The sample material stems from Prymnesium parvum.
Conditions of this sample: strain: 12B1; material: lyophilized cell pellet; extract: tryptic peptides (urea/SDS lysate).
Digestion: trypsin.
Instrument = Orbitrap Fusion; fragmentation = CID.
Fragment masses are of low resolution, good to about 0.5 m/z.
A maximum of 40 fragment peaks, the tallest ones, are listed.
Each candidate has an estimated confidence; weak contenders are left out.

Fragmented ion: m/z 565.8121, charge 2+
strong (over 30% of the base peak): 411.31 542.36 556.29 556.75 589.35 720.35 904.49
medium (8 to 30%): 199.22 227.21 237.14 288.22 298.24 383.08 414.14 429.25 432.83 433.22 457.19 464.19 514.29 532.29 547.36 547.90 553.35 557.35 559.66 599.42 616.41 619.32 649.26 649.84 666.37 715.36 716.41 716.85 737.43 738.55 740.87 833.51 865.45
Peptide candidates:
#1 ILAIMGPSGSGK | highly likely, 90%
Elemental formula: C49H87N13O15S
Matched intensity: 53%
Protein match: ABC transporter domain-containing protein (AB1Y20_013697, A0AB34IFU4)
Location: 66-77
Fragment ions:
a2	199.22
b2	227.21
b3	298.24
b4	411.31
y6-H2O or a5	514.29
y6	532.29
b5	542.36
precursor-H2O++	556.75
y7	589.35
b6	599.42
y8	720.35
y9	833.51
y10	904.49